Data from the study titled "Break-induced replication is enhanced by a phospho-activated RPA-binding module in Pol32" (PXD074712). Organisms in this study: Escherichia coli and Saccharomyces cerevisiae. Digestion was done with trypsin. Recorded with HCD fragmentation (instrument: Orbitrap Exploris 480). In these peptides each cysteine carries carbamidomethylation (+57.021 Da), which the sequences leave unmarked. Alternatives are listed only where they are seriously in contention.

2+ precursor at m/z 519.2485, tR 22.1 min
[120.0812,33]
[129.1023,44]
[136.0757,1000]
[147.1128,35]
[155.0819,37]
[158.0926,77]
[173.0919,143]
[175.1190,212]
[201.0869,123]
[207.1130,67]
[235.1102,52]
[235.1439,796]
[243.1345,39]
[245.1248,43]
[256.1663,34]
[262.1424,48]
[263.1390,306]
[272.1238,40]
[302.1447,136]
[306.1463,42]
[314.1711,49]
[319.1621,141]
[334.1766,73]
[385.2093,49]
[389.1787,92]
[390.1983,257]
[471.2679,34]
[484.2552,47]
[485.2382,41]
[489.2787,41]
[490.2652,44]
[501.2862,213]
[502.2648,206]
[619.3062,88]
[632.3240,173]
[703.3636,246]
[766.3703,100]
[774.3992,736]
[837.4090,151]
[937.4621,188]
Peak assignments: 175.1190 -> y(1), 837.4090 -> y(7), 173.0919 -> a(2), 201.0869 -> b(2), 766.3703 -> y(6), 619.3062 -> y(5), 158.0926 -> y(1)-NH3, 490.2652 -> y(4), 272.1238 -> b(3), 120.0812 -> immonium F
Possible sequences:
1. AEAFEESVR [very strong, 99%]
Mods: none
Elemental formula: C44H68N12O17
Calculated mass: 1036.4825 Da
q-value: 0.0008
From protein: Oligopeptide transport ATP-binding protein OppD (oppD, P76027)
Location: 140-148
Protein's organism: Escherichia coli
Measured neutral mass: 1036.482 Da
Order not shown by the fragments: A1-E2, E6-V8
Likely interfering peptide: VYAAIEAGDK (2+, m/z 518.77): 147.1128 -> y(1), 263.1390 -> b(2), 319.1621 -> y(3), 334.1766 -> b(3), 390.1983 -> y(4), 632.3240 -> y(6), 703.3636 -> y(7), 774.3992 -> y(8), 937.4621 -> y(9)